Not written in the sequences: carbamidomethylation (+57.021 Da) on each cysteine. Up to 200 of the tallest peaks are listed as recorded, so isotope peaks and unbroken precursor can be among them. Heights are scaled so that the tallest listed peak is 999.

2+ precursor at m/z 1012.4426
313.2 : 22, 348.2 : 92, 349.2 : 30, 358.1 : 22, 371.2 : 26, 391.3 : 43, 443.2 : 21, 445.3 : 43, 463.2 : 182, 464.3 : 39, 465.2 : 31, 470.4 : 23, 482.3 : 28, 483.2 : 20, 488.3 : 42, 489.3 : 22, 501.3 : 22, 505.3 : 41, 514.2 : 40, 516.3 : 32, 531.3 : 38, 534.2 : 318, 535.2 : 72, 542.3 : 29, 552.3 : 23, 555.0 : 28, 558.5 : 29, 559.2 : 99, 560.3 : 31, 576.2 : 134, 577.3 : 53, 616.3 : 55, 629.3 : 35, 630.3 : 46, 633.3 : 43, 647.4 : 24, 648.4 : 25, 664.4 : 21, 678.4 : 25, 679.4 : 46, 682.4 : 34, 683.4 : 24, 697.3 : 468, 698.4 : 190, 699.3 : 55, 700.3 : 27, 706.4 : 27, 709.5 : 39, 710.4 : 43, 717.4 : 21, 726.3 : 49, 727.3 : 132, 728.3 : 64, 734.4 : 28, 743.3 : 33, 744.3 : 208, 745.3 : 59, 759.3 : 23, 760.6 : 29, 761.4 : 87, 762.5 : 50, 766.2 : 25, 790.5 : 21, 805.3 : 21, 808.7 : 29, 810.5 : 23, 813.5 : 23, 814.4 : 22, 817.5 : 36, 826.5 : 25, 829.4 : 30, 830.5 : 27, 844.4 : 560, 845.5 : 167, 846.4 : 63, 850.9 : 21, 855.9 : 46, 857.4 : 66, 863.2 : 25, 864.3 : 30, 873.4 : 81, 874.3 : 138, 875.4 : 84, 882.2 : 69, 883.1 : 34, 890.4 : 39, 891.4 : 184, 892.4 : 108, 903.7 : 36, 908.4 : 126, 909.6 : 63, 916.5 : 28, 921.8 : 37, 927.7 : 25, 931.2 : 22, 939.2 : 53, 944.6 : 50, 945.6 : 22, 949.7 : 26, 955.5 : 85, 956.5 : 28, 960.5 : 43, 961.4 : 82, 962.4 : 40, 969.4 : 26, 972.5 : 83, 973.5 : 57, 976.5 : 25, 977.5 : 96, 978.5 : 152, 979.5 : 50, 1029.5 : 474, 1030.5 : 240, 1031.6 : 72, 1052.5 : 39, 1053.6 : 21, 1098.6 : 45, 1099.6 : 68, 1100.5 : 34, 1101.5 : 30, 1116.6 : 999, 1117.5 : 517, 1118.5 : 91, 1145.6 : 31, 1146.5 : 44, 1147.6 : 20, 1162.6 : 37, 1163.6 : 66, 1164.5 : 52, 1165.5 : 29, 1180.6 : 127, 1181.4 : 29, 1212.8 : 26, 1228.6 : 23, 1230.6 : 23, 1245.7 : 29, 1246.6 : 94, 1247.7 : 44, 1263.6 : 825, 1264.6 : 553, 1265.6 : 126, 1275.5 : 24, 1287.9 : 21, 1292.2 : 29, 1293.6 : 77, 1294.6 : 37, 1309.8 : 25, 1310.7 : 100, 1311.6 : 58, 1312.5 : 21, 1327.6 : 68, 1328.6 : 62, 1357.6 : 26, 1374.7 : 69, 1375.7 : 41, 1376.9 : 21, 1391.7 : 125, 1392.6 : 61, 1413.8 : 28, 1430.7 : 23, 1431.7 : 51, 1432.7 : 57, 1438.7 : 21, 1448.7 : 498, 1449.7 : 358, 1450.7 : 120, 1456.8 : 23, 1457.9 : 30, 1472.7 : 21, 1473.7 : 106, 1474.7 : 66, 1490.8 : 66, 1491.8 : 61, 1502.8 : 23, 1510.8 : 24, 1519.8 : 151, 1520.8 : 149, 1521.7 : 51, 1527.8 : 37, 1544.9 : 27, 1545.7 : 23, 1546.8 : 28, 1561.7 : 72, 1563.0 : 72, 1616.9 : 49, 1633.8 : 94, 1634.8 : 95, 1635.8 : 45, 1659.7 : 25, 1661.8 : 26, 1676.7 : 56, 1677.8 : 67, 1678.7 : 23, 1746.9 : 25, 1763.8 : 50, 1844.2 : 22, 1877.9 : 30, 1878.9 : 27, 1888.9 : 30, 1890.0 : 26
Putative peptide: FNENAGQFSGQFYADSNK (prob. 99%)
Molecular formula: C89H122N24O31
Monoisotopic mass: 2022.8708 Da
Matched intensity: 66%
Bonds covered: 14 of 17
Protein: Isoleucine--tRNA ligase (ileS, Q602B7)
Location: 353-370
Organism: Mesomycoplasma hyopneumoniae
Residues the ladder does not order: F1-E3, N17-K18
Assigned peaks:
348.2 y3
463.2 y4
464.3 y4 isotope
488.3 b4-NH3
505.3 b4
534.2 y5
535.2 y5 isotope
559.2 b5-NH3
560.3 b5-NH3 isotope
576.2 b5
577.3 b5 isotope
616.3 b6-NH3
633.3 b6
679.4 y6-H2O
697.3 y6
698.4 y6 isotope
743.3 b7-H2O
744.3 b7-NH3
745.3 b7-NH3 isotope
761.4 b7
762.5 b7 isotope
844.4 y7
845.5 y7 isotope
890.4 b8-H2O
891.4 b8-NH3
892.4 b8-NH3 isotope
908.4 b8
909.6 b8 isotope
955.5 y8-NH3
956.5 y8-NH3 isotope
972.5 y8
973.5 y8 isotope
977.5 b9-H2O
1029.5 y9
1030.5 y9 isotope
1052.5 b10
1053.6 b10 isotope
1116.6 y10
1117.5 y10 isotope
1162.6 b11-H2O
1180.6 b11
1181.4 b11 isotope
1246.6 y11-NH3
1247.7 y11-NH3 isotope
1263.6 y11
1264.6 y11 isotope
1327.6 b12
1328.6 b12 isotope
1374.7 y12-NH3
1375.7 y12-NH3 isotope
1391.7 y12
1392.6 y12 isotope
1430.7 y13-H2O
1448.7 y13
1449.7 y13 isotope
1473.7 b13-NH3
1474.7 b13-NH3 isotope
1519.8 y14
1520.8 y14 isotope
1561.7 b14
1633.8 y15
1634.8 y15 isotope
1659.7 b15-NH3
1676.7 b15
1677.8 b15 isotope
1763.8 b16

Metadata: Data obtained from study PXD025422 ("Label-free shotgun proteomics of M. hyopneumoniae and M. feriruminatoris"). The study's record names Mesomycoplasma hyopneumoniae 232 and Mycoplasma feriruminatoris. Whole-proteome label-free shotgun comparison of a slow-growing mycoplasma (M. hyopneumoniae) and a fast-growing one (M. feriruminatoris) to study proteome features linked to growth rate. Cells of each species were grown in their own medium, lysed with urea or SDS buffer, with two biological replicates per condition and species. Experimental condition: strain: 232; material: cells; medium: Hayflick medium without glucose with 0.5% sodium pyruvate; time: 48 h growth. Digestion enzyme: trypsin. Instrument used: LTQ Orbitrap Velos. Fragmentation used: CID. MS2 resolution: low (0.5 m/z tolerance).